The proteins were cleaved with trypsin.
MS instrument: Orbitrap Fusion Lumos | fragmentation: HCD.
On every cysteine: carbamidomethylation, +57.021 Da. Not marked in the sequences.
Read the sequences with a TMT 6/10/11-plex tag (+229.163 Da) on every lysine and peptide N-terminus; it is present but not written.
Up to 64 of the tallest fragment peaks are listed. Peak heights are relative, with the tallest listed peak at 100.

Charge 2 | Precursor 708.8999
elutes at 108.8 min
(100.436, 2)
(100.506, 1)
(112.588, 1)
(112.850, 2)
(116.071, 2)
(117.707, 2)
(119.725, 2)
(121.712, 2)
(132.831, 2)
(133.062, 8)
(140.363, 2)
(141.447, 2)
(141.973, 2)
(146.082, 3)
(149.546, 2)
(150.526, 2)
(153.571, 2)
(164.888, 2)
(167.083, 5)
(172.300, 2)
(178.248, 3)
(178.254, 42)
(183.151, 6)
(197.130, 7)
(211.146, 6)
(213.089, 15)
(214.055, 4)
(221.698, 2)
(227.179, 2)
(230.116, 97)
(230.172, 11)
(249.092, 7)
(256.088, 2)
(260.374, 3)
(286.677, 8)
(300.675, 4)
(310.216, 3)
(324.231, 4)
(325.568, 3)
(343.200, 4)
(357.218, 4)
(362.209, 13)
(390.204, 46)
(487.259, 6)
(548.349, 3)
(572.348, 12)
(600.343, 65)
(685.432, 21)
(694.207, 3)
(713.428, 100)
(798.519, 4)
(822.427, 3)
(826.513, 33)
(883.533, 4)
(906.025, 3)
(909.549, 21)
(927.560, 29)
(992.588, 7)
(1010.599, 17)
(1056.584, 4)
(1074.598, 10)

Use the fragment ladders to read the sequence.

Taking the precursor at m/z 708.8999 with its charge of 2+, we get a neutral mass of 1415.785 Da.

y ions in order from the C-terminus, measured from water plus a proton (19.018):
y1 133.062: +114.044 = N
y2 230.116: +97.054 = P
y3 343.200: +113.084 = L/I
Subtracting the last y ion from MH+: 1073.59 = a gap, not read here

The b series is read from the N-terminus and starts from a proton (1.007):
b1 390.204: +389.197 = C(+57.02) with the terminal +229.16
b2 487.259: +97.055 = P
b3 600.343: +113.084 = L/I
b4 713.428: +113.085 = L/I
b5 826.513: +113.085 = L/I
b6 927.560: +101.047 = T
b7 1074.598: +147.038 = M(+15.99)
MH+ - H2O - last b ion: 324.18 = a gap, not read here

This spectrum was matched to CPLIITM(+15.99)LPN, which has a computed mass of 1415.772 Da. The steps do not tell L from I, so the letters chosen there are not shown by the ladders.

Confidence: 99%
Assigned peaks: {"133.06": "y1", "183.15": "int(PL-CO)", "211.15": "int(PL)", "213.09": "y2-NH3", "227.18": "int(LI)", "230.12": "y2", "230.17": "tag ion", "249.09": "int(TM(+15.99))", "324.23": "int(PLI)", "343.20": "y3", "362.21": "a1", "390.20": "b1", "487.26": "b2", "572.35": "a3", "600.34": "b3", "685.43": "a4", "713.43": "b4", "798.52": "a5", "826.51": "b5", "909.55": "b6-H2O", "927.56": "b6", "1010.60": "b7-CH4SO", "1056.58": "b7-H2O", "1074.60": "b7"}